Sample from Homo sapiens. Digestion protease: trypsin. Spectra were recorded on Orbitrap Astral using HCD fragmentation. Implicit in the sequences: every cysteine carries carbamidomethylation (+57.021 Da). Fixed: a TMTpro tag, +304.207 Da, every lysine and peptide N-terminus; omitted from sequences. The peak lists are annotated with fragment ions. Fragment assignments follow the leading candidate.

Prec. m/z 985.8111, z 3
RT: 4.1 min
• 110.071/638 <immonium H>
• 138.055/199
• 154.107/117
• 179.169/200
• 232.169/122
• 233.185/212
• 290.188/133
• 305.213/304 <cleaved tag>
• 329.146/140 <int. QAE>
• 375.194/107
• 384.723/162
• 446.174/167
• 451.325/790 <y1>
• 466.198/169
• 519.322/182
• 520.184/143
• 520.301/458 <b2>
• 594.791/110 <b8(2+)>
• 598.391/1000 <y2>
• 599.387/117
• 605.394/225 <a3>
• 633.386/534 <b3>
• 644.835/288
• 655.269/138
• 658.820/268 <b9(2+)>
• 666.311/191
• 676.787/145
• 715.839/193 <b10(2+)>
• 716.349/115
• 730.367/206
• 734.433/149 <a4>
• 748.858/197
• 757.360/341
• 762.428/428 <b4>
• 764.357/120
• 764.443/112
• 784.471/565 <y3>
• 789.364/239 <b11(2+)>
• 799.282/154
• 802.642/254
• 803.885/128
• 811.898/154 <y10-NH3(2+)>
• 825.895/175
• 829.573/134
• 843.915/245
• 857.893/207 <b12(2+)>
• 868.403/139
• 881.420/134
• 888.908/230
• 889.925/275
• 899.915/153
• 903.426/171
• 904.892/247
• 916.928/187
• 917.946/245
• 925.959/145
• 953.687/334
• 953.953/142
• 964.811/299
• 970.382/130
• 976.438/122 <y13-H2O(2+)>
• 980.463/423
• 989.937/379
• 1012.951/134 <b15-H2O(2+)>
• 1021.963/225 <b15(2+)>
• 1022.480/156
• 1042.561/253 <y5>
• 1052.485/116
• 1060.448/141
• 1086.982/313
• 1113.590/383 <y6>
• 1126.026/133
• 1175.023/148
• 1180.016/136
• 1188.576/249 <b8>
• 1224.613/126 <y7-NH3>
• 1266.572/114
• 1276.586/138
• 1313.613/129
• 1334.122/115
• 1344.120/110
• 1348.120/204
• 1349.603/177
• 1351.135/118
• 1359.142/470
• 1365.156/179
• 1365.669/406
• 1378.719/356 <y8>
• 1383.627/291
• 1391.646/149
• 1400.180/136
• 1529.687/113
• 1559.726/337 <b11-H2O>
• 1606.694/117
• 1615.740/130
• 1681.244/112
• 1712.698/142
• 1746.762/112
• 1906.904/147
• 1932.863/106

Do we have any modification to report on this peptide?
Yep: oxidation on M11.

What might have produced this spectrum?
SQLESHSDQNM[Oxidation]HQAEEWFK (prob. 99%)

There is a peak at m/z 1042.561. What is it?
m/z 1042.561 is due to y5, that is, the last 5 residues (EEWFK), charge 1+.

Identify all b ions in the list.
b2, b3, b4, b8, b9, b10, b11, b12 and b15.

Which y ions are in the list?
y1, y2, y3, y5, y6 and y8.

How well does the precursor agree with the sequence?
The computed m/z is 985.8111; the error is therefore 0.0 ppm.